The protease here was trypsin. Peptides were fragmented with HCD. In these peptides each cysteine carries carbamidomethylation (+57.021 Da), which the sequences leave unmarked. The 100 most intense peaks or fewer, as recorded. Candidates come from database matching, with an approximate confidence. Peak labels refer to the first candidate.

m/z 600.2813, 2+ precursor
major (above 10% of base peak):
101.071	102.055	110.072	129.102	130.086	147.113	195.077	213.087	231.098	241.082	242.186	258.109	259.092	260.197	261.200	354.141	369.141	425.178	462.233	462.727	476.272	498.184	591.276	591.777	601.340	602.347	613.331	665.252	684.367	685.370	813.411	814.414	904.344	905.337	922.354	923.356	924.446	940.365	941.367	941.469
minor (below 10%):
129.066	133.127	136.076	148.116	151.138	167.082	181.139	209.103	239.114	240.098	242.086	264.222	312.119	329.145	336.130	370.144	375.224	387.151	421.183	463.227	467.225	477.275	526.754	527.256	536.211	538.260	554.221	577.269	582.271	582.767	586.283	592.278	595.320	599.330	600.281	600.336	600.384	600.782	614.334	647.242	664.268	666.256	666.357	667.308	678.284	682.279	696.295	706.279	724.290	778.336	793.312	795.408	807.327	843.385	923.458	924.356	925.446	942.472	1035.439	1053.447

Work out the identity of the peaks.
| m/z | ion |
|---|---|
| 147.113 | y1 +K |
| 260.197 | y2 +L |
| 375.224 | y3 +D |
| 476.272 | y4 +T |
| 613.331 | y5 +H |
| 684.367 | y6 +A |
| 813.411 | y7 +E |
| 941.469 | y8 +Q |
| 259.092 | b2 +EE |
| 387.151 | b3 +Q |
| 724.290 | b6 +EAH |
| 940.365 | b8 +TD |
| 1053.447 | b9 +L |
| 129.102 | y1-H2O |
| 130.086 | y1-NH3 |
| 242.186 | y2-H2O |
| 595.320 | y5-H2O |
| 666.357 | y6-H2O |
| 923.458 | y8-H2O |
| 924.446 | y8-NH3 |
| 462.233 | y8-H2O^2+ |
| 462.727 | y8-NH3^2+ |
| 526.754 | y9-H2O^2+ |
| 241.082 | b2-H2O |
| 369.141 | b3-H2O |
| 498.184 | b4-H2O |
| 706.279 | b6-H2O |
| 807.327 | b7-H2O |
| 922.354 | b8-H2O |
| 1035.439 | b9-H2O |
| 102.055 | a1 |
| 231.098 | a2 |
| 696.295 | a6 |
| 591.276 | prec-H2O^2+ |
| 600.281 | prec^2+ |
| 209.103 | int. AH |
| 239.114 | int. HT |
| 240.098 | int. EQ-H2O |
| 258.109 | int. EQ |
| 329.145 | int. QEA |
| 336.130 | int. HTD-H2O |
| 354.141 | int. HTD |
| 425.178 | int. AHTD |
| 467.225 | int. HTDL |
| 101.071 | imm(Q) |
| 110.072 | imm(H) |
| 148.116 | y1 iso1 |
| 242.086 | b2-H2O iso1 |
| 261.200 | y2 iso1 |
| 370.144 | b3-H2O iso1 |
| 463.227 | y8-NH3^2+ iso1 |
| 477.275 | y4 iso1 |
| 527.256 | y9-H2O^2+ iso1 |
| 591.777 | prec-H2O^2+ iso1 |
| 592.278 | prec-H2O^2+ iso2 |
| 600.782 | prec^2+ iso1 |
| 614.334 | y5 iso1 |
| 685.370 | y6 iso1 |
| 814.414 | y7 iso1 |
| 923.356 | b8-H2O iso1 |
| 924.356 | b8-H2O iso2 |
| 925.446 | y8-NH3 iso1 |
| 941.367 | b8 iso1 |
| 942.472 | y8 iso1 |

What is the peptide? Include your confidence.
1) EEQEAHTDLK, probability 99%

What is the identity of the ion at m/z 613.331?
m/z 613.331 represents y5, namely the last 5 residues (HTDLK), charge 1+.

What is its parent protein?
Retrotransposon-like protein 1 (RTL1, A6NKG5), residues 133 to 142.

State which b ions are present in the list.
b2, b3, b6, b8 and b9.